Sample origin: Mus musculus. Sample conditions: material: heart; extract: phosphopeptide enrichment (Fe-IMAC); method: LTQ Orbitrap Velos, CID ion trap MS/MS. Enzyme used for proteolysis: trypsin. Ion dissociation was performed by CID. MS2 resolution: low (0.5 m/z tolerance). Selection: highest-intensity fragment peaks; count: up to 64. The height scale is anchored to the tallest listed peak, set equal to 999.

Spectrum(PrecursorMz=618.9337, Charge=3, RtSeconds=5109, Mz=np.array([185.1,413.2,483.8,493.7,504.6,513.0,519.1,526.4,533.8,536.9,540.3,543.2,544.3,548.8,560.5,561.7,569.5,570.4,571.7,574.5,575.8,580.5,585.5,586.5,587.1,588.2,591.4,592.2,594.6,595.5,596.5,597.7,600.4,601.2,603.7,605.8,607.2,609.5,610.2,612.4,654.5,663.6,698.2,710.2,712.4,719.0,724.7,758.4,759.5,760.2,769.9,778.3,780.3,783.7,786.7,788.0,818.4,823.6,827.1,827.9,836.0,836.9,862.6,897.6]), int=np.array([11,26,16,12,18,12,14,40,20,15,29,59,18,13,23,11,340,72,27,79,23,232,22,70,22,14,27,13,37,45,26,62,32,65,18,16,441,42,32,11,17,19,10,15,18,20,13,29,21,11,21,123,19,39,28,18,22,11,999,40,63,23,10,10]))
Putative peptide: AISEELDHALNDM(ox)T(ph)SI (outside chance, 35%); or AISEELDHALNDM(ox)TS(ph)I (outside chance, 30%); or AIS(ph)EELDHALNDM(ox)TSI (outside chance, 30%)
The doubt is over which residue is modified.
Protein: Tropomyosin alpha-1 chain (Tpm1, P58771)
Residues: 269-284
Precursor neutral mass: 1853.779 Da
Identified fragments, assuming the first:
607.2	y10^2
758.4	b7
769.9	b14-98^2
827.1	y14-18^2
836.0	y14^2